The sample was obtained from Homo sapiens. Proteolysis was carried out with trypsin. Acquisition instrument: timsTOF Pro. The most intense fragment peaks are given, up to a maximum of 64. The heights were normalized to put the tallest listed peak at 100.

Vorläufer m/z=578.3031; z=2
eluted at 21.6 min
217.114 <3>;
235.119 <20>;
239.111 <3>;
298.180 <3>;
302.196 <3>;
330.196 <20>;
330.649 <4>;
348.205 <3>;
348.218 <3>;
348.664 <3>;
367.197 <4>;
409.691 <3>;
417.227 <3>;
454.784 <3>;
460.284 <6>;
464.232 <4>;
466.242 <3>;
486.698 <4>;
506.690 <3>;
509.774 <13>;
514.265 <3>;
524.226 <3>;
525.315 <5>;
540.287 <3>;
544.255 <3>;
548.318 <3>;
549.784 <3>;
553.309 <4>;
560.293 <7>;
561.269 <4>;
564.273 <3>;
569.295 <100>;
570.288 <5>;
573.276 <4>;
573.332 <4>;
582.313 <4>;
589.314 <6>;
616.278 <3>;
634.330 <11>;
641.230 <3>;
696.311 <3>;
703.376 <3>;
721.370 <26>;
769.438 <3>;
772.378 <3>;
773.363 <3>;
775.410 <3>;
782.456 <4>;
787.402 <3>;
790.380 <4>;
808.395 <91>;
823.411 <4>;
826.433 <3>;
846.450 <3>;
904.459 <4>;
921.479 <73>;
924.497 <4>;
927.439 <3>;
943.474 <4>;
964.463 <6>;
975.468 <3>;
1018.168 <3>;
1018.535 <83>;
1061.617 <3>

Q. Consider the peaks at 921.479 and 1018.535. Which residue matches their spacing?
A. A gap of 97.056 fits proline (P), residue mass 97.053.

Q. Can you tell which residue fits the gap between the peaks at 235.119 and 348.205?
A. The gap comes to 113.086. The residue that fits is leucine or isoleucine (L/I), residue mass 113.084.

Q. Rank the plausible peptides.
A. HPLSSC(pam)LTAR
Est. probability: 99%

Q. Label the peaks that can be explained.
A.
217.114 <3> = none;
235.119 <20> = b2;
239.111 <3> = none;
298.180 <3> = none;
302.196 <3> = none;
330.196 <20> = b3-H2O;
330.649 <4> = none;
348.205 <3> = b3;
348.218 <3> = none;
348.664 <3> = b6++;
367.197 <4> = none;
409.691 <3> = none;
417.227 <3> = b4-H2O;
454.784 <3> = none;
460.284 <6> = y4;
464.232 <4> = none;
466.242 <3> = none;
486.698 <4> = none;
506.690 <3> = none;
509.774 <13> = y9++;
514.265 <3> = none;
524.226 <3> = none;
525.315 <5> = none;
540.287 <3> = none;
544.255 <3> = none;
548.318 <3> = none;
549.784 <3> = none;
553.309 <4> = none;
560.293 <7> = none;
561.269 <4> = none;
564.273 <3> = none;
569.295 <100> = prec-H2O++;
570.288 <5> = none;
573.276 <4> = none;
573.332 <4> = none;
582.313 <4> = none;
589.314 <6> = none;
616.278 <3> = none;
634.330 <11> = y5;
641.230 <3> = none;
696.311 <3> = b6;
703.376 <3> = none;
721.370 <26> = y6;
769.438 <3> = none;
772.378 <3> = none;
773.363 <3> = none;
775.410 <3> = none;
782.456 <4> = none;
787.402 <3> = none;
790.380 <4> = y7-H2O;
808.395 <91> = y7;
823.411 <4> = none;
826.433 <3> = none;
846.450 <3> = none;
904.459 <4> = y8-NH3;
921.479 <73> = y8;
924.497 <4> = none;
927.439 <3> = none;
943.474 <4> = none;
964.463 <6> = none;
975.468 <3> = none;
1018.168 <3> = none;
1018.535 <83> = y9;
1061.617 <3> = none

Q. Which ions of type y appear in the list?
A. y4, y5, y6, y7, y8 and y9.

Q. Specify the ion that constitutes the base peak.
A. m/z 569.295 is identified as prec-H2O++, representing the whole peptide after loss of water.

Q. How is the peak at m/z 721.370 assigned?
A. m/z 721.370, ion y6, the last 6 residues (SCLTAR), charge 1+.